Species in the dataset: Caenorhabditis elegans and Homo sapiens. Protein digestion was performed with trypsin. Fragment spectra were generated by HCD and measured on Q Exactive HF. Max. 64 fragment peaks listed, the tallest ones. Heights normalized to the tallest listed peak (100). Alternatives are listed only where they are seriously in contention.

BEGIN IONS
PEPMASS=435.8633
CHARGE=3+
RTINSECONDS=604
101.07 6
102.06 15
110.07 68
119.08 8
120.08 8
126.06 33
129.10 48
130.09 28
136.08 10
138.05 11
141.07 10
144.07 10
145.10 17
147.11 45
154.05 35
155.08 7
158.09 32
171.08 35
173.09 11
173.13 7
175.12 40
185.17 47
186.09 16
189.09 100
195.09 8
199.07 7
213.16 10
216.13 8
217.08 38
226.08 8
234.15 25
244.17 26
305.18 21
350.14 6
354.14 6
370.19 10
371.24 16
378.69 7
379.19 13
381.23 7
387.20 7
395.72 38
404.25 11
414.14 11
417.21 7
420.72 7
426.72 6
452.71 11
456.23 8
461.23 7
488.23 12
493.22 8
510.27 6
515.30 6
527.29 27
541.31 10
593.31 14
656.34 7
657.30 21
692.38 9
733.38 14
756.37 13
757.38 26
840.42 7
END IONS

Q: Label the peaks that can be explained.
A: 102.06 [imm E], 110.07 [imm H], 129.10 [y1-H2O+], 130.09 [y1-NH3+], 147.11 [y1+], 189.09 [a2+], 199.07 [b2-H2O+], 216.13 [y2-H2O+], 217.08 [b2+], 234.15 [y2+], 305.18 [y3+], 354.14 [internal TDH], 370.19 [y7-H2O++], 379.19 [y7++], 404.25 [y4+], 420.72 [y8-CH4SO++], 452.71 [y8++], 456.23 [y9-CH4SO++], 488.23 [y9++], 541.31 [y5+], 656.34 [y6+], 757.38 [y7+], 840.42 [y8-CH4SO+]

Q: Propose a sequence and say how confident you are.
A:
- SENAM(+15.99)TDHVASK (confidence 0.99)
Likely interfering peptide: IVM(+15.99)EHPK (2+), giving 213.16 [b2+], 244.17 [y2+], 381.23 [y3+], 510.27 [y4+], 657.30 [y5+], 756.37 [y6+]